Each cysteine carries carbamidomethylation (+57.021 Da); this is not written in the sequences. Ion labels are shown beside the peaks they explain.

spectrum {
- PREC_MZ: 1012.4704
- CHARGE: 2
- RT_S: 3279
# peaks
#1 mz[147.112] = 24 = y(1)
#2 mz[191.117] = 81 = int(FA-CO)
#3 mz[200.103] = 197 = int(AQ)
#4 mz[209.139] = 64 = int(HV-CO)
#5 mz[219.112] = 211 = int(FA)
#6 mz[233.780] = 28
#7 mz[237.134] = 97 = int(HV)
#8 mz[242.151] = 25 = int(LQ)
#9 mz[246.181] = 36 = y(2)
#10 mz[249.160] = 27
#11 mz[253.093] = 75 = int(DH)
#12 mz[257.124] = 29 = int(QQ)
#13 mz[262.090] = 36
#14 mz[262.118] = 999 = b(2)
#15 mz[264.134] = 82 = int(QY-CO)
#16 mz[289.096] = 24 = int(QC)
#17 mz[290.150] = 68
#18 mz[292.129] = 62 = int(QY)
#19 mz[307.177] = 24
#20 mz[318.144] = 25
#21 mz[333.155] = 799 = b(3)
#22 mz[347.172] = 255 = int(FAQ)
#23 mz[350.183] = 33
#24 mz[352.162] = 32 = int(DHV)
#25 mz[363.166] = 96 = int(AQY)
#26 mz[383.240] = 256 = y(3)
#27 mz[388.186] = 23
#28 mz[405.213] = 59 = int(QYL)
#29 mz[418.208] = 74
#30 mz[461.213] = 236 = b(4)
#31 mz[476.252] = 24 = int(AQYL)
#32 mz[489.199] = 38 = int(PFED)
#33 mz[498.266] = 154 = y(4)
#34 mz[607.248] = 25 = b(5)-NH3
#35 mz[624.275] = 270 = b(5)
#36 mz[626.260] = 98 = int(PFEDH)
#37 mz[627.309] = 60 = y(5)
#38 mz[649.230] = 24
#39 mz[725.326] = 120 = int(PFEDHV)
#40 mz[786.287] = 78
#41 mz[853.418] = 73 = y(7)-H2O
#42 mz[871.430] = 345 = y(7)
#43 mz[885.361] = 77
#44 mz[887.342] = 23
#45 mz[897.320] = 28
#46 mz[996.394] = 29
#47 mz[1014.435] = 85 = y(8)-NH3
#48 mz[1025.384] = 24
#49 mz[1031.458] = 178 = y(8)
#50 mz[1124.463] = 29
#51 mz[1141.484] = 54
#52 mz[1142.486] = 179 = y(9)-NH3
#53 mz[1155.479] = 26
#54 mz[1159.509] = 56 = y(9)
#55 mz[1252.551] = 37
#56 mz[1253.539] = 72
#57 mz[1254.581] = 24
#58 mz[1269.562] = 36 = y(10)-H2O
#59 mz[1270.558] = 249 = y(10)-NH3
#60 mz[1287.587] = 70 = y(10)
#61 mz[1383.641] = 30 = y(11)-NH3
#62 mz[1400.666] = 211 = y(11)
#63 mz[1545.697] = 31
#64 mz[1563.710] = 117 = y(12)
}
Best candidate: [Carbamyl]-AFAQYLQQCPFEDHVK, firm
Modifications: carbamylation on the N-terminus
Formula: C91H130N24O27S
Calculated monoisotopic mass: 2022.9258 Da
Error: +0.2 ppm
Share of listed intensity explained: 87%
Bond coverage: 13 of 15
Order taken from the database: A1-F2, P10-F11

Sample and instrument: The sample under study is from Homo sapiens. Sample conditions: material: lung tissue; clinical group: lung squamous cell carcinoma tumor; method: label-free LC-MS/MS, Q Exactive, basic reversed-phase fractionation; fraction: bRPLC fraction 03. These are HCD spectra.